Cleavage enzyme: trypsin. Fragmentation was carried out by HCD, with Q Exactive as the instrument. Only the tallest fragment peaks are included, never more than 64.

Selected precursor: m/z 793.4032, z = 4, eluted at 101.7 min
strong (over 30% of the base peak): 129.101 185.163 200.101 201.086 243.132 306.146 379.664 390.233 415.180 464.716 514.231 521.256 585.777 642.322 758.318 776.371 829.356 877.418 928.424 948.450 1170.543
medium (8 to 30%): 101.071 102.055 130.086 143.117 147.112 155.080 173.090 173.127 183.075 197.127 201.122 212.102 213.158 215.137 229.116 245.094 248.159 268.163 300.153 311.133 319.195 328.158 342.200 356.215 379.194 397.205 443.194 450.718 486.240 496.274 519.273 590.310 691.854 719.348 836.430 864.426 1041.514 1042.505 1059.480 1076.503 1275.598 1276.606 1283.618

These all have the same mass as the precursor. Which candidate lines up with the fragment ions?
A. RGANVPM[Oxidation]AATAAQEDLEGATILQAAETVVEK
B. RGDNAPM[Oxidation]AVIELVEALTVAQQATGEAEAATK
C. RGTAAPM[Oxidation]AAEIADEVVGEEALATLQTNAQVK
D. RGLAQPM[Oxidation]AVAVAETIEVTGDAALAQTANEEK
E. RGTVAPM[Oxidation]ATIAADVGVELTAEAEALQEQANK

Result: B, RGDNAPM[Oxidation]AVIELVEALTVAQQATGEAEAATK.

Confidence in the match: 99%
Assigned peaks: {"147.112": "y1 +K", "248.159": "y2 +T", "319.195": "y3 +A", "390.233": "y4 +A", "519.273": "y5 +E", "590.310": "y6 +A", "719.348": "y7 +E", "776.371": "y8 +G", "877.418": "y9 +T", "948.450": "y10 +A", "1076.503": "y11 +Q", "1275.598": "y13 +AQ", "443.194": "b4", "514.231": "b5 +A", "306.146": "b6 2+ +P", "758.318": "b7 +M[Oxidation]", "379.664": "b7 2+", "829.356": "b8 +A", "415.180": "b8 2+", "928.424": "b9 +V", "464.716": "b9 2+", "1041.514": "b10 +I", "521.256": "b10 2+", "1170.543": "b11 +E", "585.777": "b11 2+", "1283.618": "b12 +L", "642.322": "b12 2+", "691.854": "b13 2+ +V", "129.101": "y1-H2O", "130.086": "y1-NH3", "1059.480": "y11-NH3", "864.426": "b9-CH4SO", "486.240": "a5", "155.080": "int(AT-H2O)", "173.090": "int(AT)", "173.127": "int(TV-CO)", "183.075": "int(EA-H2O)", "185.163": "int(VI-CO)", "197.127": "int(LT-H2O)", "200.101": "int(AQ)", "201.086": "int(EA)", "201.122": "int(TV)", "213.158": "int(VI)", "215.137": "int(LT)", "229.116": "int(VE)", "243.132": "int(IE)", "245.094": "int(PM[Oxidation])", "300.153": "int(VEA)", "328.158": "int(AQQ)", "342.200": "int(VIE)", "356.215": "int(IEL)", "101.071": "immonium Q", "102.055": "immonium E", "1276.606": "y13 isotope"}